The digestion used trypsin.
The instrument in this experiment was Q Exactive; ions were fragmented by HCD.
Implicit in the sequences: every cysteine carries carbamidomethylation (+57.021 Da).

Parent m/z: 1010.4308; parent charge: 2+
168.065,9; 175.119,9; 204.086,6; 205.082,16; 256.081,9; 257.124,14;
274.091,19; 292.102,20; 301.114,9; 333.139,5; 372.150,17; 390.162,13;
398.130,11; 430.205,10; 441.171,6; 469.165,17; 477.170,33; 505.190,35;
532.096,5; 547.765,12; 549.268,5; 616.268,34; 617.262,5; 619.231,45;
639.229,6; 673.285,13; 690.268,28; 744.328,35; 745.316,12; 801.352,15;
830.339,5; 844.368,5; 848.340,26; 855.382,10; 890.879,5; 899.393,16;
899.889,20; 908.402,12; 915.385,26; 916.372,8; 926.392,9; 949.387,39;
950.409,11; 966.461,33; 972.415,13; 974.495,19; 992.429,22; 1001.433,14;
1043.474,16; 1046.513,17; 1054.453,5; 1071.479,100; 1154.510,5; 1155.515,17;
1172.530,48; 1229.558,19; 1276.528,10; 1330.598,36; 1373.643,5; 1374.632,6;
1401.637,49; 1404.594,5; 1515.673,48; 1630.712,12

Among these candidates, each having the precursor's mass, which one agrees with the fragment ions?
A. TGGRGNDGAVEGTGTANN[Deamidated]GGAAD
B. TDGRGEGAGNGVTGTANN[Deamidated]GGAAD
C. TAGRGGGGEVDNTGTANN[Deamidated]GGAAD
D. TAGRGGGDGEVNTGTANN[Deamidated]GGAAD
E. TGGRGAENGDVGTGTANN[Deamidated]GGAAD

TDGRGEGAGNGVTGTANN[Deamidated]GGAAD, labeled B. Ion types: b and y; matched: 17 for A, 26 for B, 17 for C, 17 for D and 18 for E.

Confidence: 0.99
Fragment ions:
205.082	y2+
257.124	int GGAA
301.114	int ANN[Deamidated]
333.139	y4+
372.150	y5-H2O+
390.162	y5+
430.205	b4+
505.190	y6+
616.268	b6+
619.231	y7+
673.285	b7+
690.268	y8+
744.328	b8+
801.352	b9+
830.339	y10-H2O+
844.368	b19++
848.340	y10+
899.393	b21-H2O++
899.889	b21-NH3++
908.402	b21++
915.385	b10+
949.387	y11+
972.415	b11+
1001.433	parent-H2O++
1054.453	b12-NH3+
1071.479	b12+
1154.510	b13-H2O+
1155.515	b13-NH3+
1172.530	b13+
1229.558	b14+
1276.528	y15+
1330.598	b15+
1373.643	a16+
1401.637	b16+
1404.594	y17+
1515.673	b17+
1630.712	b18+